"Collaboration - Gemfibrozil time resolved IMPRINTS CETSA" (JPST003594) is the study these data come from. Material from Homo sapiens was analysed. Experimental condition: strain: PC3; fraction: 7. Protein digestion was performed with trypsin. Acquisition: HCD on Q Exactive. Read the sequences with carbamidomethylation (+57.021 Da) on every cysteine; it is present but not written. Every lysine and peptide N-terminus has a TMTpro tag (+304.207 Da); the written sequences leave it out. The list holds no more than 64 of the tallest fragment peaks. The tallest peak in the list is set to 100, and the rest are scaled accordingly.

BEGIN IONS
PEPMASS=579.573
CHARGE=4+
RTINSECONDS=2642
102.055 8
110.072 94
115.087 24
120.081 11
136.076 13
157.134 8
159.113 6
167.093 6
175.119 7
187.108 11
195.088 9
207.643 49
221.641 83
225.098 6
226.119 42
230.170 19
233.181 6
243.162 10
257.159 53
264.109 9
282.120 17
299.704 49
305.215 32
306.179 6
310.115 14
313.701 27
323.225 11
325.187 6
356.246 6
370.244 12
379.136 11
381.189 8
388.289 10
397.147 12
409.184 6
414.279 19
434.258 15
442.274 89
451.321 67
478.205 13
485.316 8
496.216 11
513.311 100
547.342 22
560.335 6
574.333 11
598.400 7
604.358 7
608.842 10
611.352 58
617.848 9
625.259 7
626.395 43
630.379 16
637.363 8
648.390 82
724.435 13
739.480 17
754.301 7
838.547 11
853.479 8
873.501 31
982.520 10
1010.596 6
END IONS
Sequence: HAIIVDGHSVEELCK
Match probability: 99%
Monoisotopic mass: 2314.2600 Da | Share of listed intensity explained: 64% | Bonds covered: 13 of 14 | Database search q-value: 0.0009 | Organism: Homo sapiens | Residues the ladder does not order: D6-G7
Annotated peaks: 102.055 [imm E], 110.072 [imm H], 159.113 [int SV-CO], 167.093 [int GH-CO], 187.108 [int SV], 195.088 [int GH], 221.641 [b1^2], 225.098 [int HS], 257.159 [b2^2], 264.109 [int GHS-H2O], 282.120 [int GHS], 305.215 [whole tag], 306.179 [y2^2], 310.115 [int DGH], 313.701 [b3^2], 370.244 [b4^2], 381.189 [int GHSV], 397.147 [int DGHS], 409.184 [int VDGH], 414.279 [a1], 442.274 [b1], 451.321 [y1], 485.316 [a2], 513.311 [b2], 574.333 [b8^2], 598.400 [a3], 608.842 [b9-H2O^2], 611.352 [y2], 617.848 [b9^2], 626.395 [b3], 724.435 [y3], 739.480 [b4], 838.547 [b5], 853.479 [y4], 982.520 [y5], 1010.596 [b7]